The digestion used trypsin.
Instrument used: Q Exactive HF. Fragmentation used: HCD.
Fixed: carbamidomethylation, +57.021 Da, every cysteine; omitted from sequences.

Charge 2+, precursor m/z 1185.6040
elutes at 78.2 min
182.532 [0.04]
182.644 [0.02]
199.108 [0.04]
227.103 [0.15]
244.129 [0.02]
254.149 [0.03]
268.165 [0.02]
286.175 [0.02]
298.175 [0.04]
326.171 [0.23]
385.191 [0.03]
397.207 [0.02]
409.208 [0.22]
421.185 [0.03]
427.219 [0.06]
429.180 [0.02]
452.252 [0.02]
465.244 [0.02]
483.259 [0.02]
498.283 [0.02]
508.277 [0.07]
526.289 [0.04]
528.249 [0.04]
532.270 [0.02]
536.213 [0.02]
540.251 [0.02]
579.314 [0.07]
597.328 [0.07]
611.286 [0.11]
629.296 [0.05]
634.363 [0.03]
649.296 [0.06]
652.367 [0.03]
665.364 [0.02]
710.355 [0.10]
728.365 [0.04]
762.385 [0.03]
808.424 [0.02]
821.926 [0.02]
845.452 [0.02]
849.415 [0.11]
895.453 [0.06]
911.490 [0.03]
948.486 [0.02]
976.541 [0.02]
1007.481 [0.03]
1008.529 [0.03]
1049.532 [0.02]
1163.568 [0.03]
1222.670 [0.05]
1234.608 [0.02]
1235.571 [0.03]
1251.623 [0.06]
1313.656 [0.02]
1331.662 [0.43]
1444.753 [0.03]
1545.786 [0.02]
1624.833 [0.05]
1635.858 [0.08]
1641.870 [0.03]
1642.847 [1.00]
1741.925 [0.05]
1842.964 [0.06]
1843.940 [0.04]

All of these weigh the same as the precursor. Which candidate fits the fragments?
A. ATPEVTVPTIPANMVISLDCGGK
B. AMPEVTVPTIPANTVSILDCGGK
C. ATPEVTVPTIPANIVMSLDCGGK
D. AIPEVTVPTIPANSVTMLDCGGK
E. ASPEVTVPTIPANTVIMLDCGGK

It's B: AMPEVTVPTIPANTVSILDCGGK.

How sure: 0.99
Assignments: 199.108 internal PT | 227.103 internal PE | 244.129 y3-NH3 | 298.175 internal TVP | 326.171 internal PEV | 421.185 y4 | 427.219 internal PEVT | 429.180 b4 | 483.259 internal PANTV | 526.289 internal PEVTV | 528.249 b5 | 536.213 y5 | 611.286 b6-H2O | 629.296 b6 | 649.296 y6 | 710.355 b7-H2O | 728.365 b7 | 762.385 y7 | 821.926 y16^2 | 849.415 y8 | 948.486 y9 | 1049.532 y10 | 1163.568 y11 | 1234.608 y12 | 1313.656 y13-H2O | 1331.662 y13 | 1444.753 y14 | 1545.786 y15 | 1624.833 y16-H2O | 1642.847 y16 | 1741.925 y17 | 1842.964 y18